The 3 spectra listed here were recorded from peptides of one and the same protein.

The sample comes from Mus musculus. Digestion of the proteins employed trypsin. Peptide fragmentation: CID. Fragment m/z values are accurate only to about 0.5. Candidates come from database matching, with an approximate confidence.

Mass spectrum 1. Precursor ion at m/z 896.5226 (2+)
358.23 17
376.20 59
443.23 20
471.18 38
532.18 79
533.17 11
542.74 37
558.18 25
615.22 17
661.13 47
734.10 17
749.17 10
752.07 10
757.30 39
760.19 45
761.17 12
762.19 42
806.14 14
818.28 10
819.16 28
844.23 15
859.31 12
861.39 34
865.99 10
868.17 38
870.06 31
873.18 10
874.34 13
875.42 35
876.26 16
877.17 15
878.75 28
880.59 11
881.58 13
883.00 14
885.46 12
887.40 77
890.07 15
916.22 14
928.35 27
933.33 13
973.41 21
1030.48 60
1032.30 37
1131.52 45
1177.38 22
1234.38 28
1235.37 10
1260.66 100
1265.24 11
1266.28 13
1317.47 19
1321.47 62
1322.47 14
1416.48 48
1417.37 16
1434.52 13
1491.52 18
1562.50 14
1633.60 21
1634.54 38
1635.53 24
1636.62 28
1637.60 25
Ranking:
#1 [TMT6plex]-AGISGFGGGVVEGVK[TMT6plex] [99%]
Peaks accounted for: 358.23 -> b2 or y1-H2O, 376.20 -> y1, 443.23 -> a3, 471.18 -> b3, 532.18 -> y3, 533.17 -> y3 M+1, 558.18 -> b4, 615.22 -> b5, 661.13 -> y4, 734.10 -> a6, 760.19 -> y5, 761.17 -> y5 M+1, 762.19 -> b6, 819.16 -> b7, 859.31 -> y6, 887.40 -> p-H2O(2+), 916.22 -> y7, 933.33 -> b9, 973.41 -> y8, 1030.48 -> y9, 1032.30 -> b10, 1131.52 -> b11, 1177.38 -> y10, 1234.38 -> y11, 1235.37 -> y11 M+1, 1260.66 -> b12, 1317.47 -> b13, 1321.47 -> y12, 1322.47 -> y12 M+1, 1416.48 -> b14, 1417.37 -> b14 M+1, 1434.52 -> y13, 1491.52 -> y14

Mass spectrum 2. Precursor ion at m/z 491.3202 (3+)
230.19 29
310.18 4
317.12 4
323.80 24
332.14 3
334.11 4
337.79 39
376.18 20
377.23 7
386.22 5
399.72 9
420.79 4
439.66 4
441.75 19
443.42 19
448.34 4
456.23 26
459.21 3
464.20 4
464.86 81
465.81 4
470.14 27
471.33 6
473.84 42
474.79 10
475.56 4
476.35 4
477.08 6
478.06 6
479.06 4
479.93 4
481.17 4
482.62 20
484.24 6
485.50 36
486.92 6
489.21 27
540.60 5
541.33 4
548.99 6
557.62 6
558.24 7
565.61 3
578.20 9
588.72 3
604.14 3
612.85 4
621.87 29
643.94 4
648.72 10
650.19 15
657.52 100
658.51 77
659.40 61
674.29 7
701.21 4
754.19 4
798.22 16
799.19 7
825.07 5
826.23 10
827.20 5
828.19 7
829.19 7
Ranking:
#1 [TMT6plex]-SK[TMT6plex]PPDLK[TMT6plex] [99%]
Peaks accounted for: 317.12 -> b1, 337.79 -> b2(2+), 376.18 -> y1, 377.23 -> y1 M+1, 399.72 -> y5(2+), 485.50 -> p-H2O(3+), 489.21 -> y2, 578.20 -> y6(2+), 604.14 -> y3, 674.29 -> b2, 701.21 -> y4, 798.22 -> y5, 799.19 -> y5 M+1

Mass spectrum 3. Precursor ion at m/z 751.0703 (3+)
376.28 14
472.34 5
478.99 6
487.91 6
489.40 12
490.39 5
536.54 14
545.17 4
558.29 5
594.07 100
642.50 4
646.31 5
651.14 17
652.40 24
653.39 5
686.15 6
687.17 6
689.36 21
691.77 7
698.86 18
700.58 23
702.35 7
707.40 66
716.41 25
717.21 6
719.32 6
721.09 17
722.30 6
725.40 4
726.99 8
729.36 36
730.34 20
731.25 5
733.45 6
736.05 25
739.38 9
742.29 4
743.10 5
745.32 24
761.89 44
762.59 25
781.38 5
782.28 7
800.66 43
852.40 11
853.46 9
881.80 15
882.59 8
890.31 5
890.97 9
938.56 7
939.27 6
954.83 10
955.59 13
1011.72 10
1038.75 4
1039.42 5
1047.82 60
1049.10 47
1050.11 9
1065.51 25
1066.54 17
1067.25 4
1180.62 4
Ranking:
#1 [TMT6plex]-IEQEARDDNVAEYLK[TMT6plex] [99%]
Peaks accounted for: 376.28 -> y1, 489.40 -> y2, 490.39 -> y2 M+1, 536.54 -> b7(2+), 594.07 -> b8(2+) or y13(3+), 651.14 -> b9(2+), 652.40 -> y3, 653.39 -> y3 M+1, 700.58 -> b10(2+), 729.36 -> b4, 730.34 -> b4 M+1, 736.05 -> b11(2+), 745.32 -> p-H2O(3+), 761.89 -> y11(2+), 781.38 -> y4, 800.66 -> b12(2+), 852.40 -> y5, 954.83 -> y14(2+), 1065.51 -> y7, 1066.54 -> y7 M+1, 1180.62 -> y8

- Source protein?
  Transmembrane and coiled-coil domains protein 2 (Tmcc2, Q80W04).

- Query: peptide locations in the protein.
  SKPPDLK (63-69), IEQEARDDNVAEYLK (302-316), AGISGFGGGVVEGVK (390-404).

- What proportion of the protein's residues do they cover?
  Of the 706 residues in the protein, the peptides cover 37, or 5%.